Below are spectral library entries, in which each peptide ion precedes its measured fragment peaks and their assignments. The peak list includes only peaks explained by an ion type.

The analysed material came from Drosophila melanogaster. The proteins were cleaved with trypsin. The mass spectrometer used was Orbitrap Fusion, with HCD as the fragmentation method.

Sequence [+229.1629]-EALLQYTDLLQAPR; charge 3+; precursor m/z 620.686
136.076	40	Y immonium
175.119	8	y1
201.123	3	DL-CO internal
217.081	3	TD internal
229.118	3	DL internal
230.170	10	cleaved tag
242.149	7	LQ internal
255.145	17	y2-NH3
272.171	14	y2
326.181	5	y3-NH3
330.165	4	TDL internal
343.208	14	y3
359.212	9	b1
362.134	4	YTD-H2O internal
380.144	4	YTD internal
402.254	4	a2
430.249	36	b2
453.256	3	y4-H2O
454.240	4	y4-NH3
471.266	26	y4
515.338	10	a3
543.333	100	b3
584.350	28	y5
628.422	5	a4
656.417	55	b4
697.434	27	y6
756.481	7	a5
784.475	49	b5
812.461	27	y7
913.509	22	y8
947.538	3	b6
948.542	3	b6+i
1076.571	14	y9
1077.574	17	y9+i
1163.612	7	b8
1164.614	8	b8+i
ID confidence: very high